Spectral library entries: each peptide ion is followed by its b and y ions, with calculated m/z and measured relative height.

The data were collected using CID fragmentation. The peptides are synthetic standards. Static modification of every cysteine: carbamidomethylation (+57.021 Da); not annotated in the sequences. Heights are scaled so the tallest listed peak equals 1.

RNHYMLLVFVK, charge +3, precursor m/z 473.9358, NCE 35
pico m/z 136.079, int. 0.118 = b2^2
pico m/z 271.151, int. 0.235 = b2
pico m/z 286.140, int. 0.471 = b4^2
pico m/z 351.661, int. 0.412 = b5^2
pico m/z 359.747, int. 0.059 = y6^2
pico m/z 393.250, int. 0.118 = y3
pico m/z 408.210, int. 1.000 = b3
pico m/z 425.267, int. 0.118 = y7^2
pico m/z 464.745, int. 0.765 = b7^2
pico m/z 492.318, int. 0.294 = y4
pico m/z 506.799, int. 0.118 = y8^2
pico m/z 514.279, int. 0.353 = b8^2
pico m/z 571.274, int. 0.235 = b4
pico m/z 575.328, int. 0.118 = y9^2
pico m/z 587.813, int. 0.177 = b9^2
pico m/z 605.402, int. 0.471 = y5
pico m/z 637.347, int. 0.059 = b10^2
pico m/z 702.314, int. 0.177 = b5
pico m/z 718.486, int. 0.647 = y6
pico m/z 815.398, int. 0.059 = b6
pico m/z 849.527, int. 0.235 = y7

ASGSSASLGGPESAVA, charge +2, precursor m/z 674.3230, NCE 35
pico m/z 303.130, int. 0.011 = b4
pico m/z 347.193, int. 0.032 = y4
pico m/z 461.199, int. 0.054 = b6
pico m/z 548.231, int. 0.054 = b7
pico m/z 573.288, int. 0.032 = y6
pico m/z 630.309, int. 1.000 = y7
pico m/z 661.315, int. 0.290 = b8
pico m/z 687.331, int. 0.247 = y8
pico m/z 718.337, int. 0.065 = b9
pico m/z 775.358, int. 0.022 = b10
pico m/z 800.415, int. 0.075 = y9
pico m/z 887.447, int. 0.075 = y10
pico m/z 958.484, int. 0.022 = y11
pico m/z 1001.453, int. 0.032 = b12
pico m/z 1045.516, int. 0.011 = y12
pico m/z 1088.485, int. 0.022 = b13
pico m/z 1159.523, int. 0.194 = b14

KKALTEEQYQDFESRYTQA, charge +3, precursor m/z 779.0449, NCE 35
pico m/z 319.161, int. 0.038 = y3
pico m/z 328.234, int. 0.013 = b3
pico m/z 441.318, int. 0.051 = b4
pico m/z 464.759, int. 0.038 = b8^2
pico m/z 482.225, int. 0.038 = y4
pico m/z 542.366, int. 0.038 = b5
pico m/z 546.290, int. 0.103 = b9^2
pico m/z 610.320, int. 0.269 = b10^2
pico m/z 622.781, int. 0.013 = y10^2
pico m/z 638.326, int. 0.090 = y5
pico m/z 667.833, int. 0.526 = b11^2
pico m/z 671.409, int. 0.077 = b6
pico m/z 704.312, int. 0.051 = y11^2
pico m/z 725.358, int. 0.346 = y6
pico m/z 741.367, int. 0.295 = b12^2
pico m/z 768.342, int. 0.038 = y12^2
pico m/z 800.451, int. 0.064 = b7
pico m/z 805.888, int. 0.282 = b13^2
pico m/z 849.404, int. 0.115 = b14^2
pico m/z 854.400, int. 0.269 = y7
pico m/z 927.455, int. 0.346 = b15^2
pico m/z 928.510, int. 0.244 = b8
pico m/z 947.908, int. 0.013 = y15^2
pico m/z 1001.469, int. 0.256 = y8
pico m/z 1004.450, int. 0.026 = y16^2
pico m/z 1008.987, int. 0.513 = b16^2
pico m/z 1039.969, int. 0.013 = y17^2
pico m/z 1059.510, int. 1.000 = b17^2
pico m/z 1091.573, int. 0.103 = b9
pico m/z 1104.016, int. 0.038 = y18^2
pico m/z 1116.496, int. 0.269 = y9
pico m/z 1123.540, int. 0.077 = b18^2
pico m/z 1219.632, int. 0.026 = b10
pico m/z 1244.554, int. 0.064 = y10
pico m/z 1334.659, int. 0.026 = b11
pico m/z 1407.618, int. 0.026 = y11

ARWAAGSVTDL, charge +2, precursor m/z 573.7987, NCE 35
pico m/z 228.146, int. 0.010 = b2
pico m/z 247.129, int. 0.090 = y2
pico m/z 348.177, int. 0.110 = y3
pico m/z 400.214, int. 0.040 = b8^2
pico m/z 414.225, int. 0.020 = b3
pico m/z 447.245, int. 0.060 = y4
pico m/z 450.738, int. 0.120 = b9^2
pico m/z 485.262, int. 0.180 = b4
pico m/z 508.251, int. 1.000 = b10^2
pico m/z 534.277, int. 0.030 = y5
pico m/z 538.280, int. 0.010 = y10^2
pico m/z 556.299, int. 0.230 = b5
pico m/z 591.298, int. 0.040 = y6
pico m/z 613.320, int. 0.030 = b6
pico m/z 662.336, int. 0.050 = y7
pico m/z 700.353, int. 0.080 = b7
pico m/z 799.421, int. 0.230 = b8
pico m/z 900.469, int. 0.160 = b9
pico m/z 919.452, int. 0.030 = y9
pico m/z 1015.496, int. 0.040 = b10

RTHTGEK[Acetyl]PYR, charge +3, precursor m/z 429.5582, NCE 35
pico m/z 175.119, int. 0.180 = y1
pico m/z 198.111, int. 0.060 = b3^2
pico m/z 218.121, int. 0.130 = y3^2
pico m/z 248.635, int. 0.160 = b4^2
pico m/z 258.156, int. 0.100 = b2
pico m/z 277.146, int. 0.140 = b5^2
pico m/z 303.174, int. 0.220 = y4^2
pico m/z 338.182, int. 0.110 = y2
pico m/z 341.667, int. 0.280 = b6^2
pico m/z 367.695, int. 0.090 = y5^2
pico m/z 395.215, int. 0.800 = b3
pico m/z 396.206, int. 0.290 = y6^2
pico m/z 435.235, int. 1.000 = y3
pico m/z 446.730, int. 0.510 = y7^2
pico m/z 475.246, int. 0.050 = b8^2
pico m/z 496.263, int. 0.120 = b4
pico m/z 515.259, int. 0.100 = y8^2
pico m/z 553.284, int. 0.100 = b5
pico m/z 556.778, int. 0.060 = b9^2
pico m/z 565.783, int. 0.040 = y9^2
pico m/z 605.341, int. 0.440 = y4
pico m/z 682.327, int. 0.120 = b6
pico m/z 734.383, int. 0.140 = y5
pico m/z 791.405, int. 0.180 = y6
pico m/z 852.432, int. 0.060 = b7
pico m/z 892.452, int. 0.040 = y7

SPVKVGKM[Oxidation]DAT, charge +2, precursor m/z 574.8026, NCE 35
pico m/z 185.092, int. 0.060 = b2
pico m/z 256.166, int. 0.010 = b5^2
pico m/z 284.160, int. 0.140 = b3
pico m/z 284.676, int. 0.030 = b6^2
pico m/z 412.255, int. 0.150 = b4
pico m/z 422.241, int. 0.030 = b8^2
pico m/z 433.226, int. 0.080 = y8^2
pico m/z 453.165, int. 0.030 = y4
pico m/z 479.755, int. 0.430 = b9^2
pico m/z 482.760, int. 0.310 = y9^2
pico m/z 511.324, int. 0.300 = b5
pico m/z 515.273, int. 1.000 = b10^2
pico m/z 531.287, int. 0.130 = y10^2
pico m/z 568.345, int. 0.090 = b6
pico m/z 581.260, int. 0.010 = y5
pico m/z 638.281, int. 0.320 = y6
pico m/z 696.440, int. 0.090 = b7
pico m/z 737.350, int. 0.360 = y7
pico m/z 865.445, int. 0.220 = y8
pico m/z 958.503, int. 0.020 = b9
pico m/z 964.513, int. 0.050 = y9